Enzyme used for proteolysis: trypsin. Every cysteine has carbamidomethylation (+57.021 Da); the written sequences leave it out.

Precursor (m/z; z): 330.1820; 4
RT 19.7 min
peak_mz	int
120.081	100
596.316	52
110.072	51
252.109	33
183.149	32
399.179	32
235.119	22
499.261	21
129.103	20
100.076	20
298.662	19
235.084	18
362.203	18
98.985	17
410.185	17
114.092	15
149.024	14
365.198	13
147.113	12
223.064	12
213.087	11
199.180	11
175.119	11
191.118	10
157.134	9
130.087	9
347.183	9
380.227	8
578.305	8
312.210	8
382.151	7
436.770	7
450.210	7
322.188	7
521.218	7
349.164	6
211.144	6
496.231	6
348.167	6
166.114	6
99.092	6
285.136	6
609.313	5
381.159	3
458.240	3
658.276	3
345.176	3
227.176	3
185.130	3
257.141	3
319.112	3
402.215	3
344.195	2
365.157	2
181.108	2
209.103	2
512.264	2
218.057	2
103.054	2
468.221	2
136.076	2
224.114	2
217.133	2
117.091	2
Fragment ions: 147.113: y1 +K | 362.203: y3 +NT | 499.261: y4 +H | 596.316: y5 +P | 298.662: y5++ | 402.215: y10+++ | 365.198: b3 +LNH | 512.264: b4 +F | 609.313: b5 +P | 129.103: y1-H2O | 130.087: y1-NH3 | 344.195: y3-H2O | 345.176: y3-NH3 | 578.305: y5-H2O | 347.183: b3-H2O | 348.167: b3-NH3 | 183.149: internal-PL-CO | 211.144: internal-PL | 224.114: internal-NH-CO | 235.119: internal-PH | 252.109: internal-NH | 257.141: internal-HF-CO | 285.136: internal-HF | 349.164: internal-PHN | 399.179: internal-NHF | 450.210: internal-PHNT | 496.231: internal-NHFP | 110.072: imm(H) | 120.081: imm(F)
ID: LNHFPLPHNTK
Certainty: 99%
Modifications: none
Theoretical neutral mass: 1316.6990 Da
Mass error: -0.0 ppm
Share of listed intensity explained: 66%
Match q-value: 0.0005
Residues whose order the peaks leave open: N2-H3, N9-T10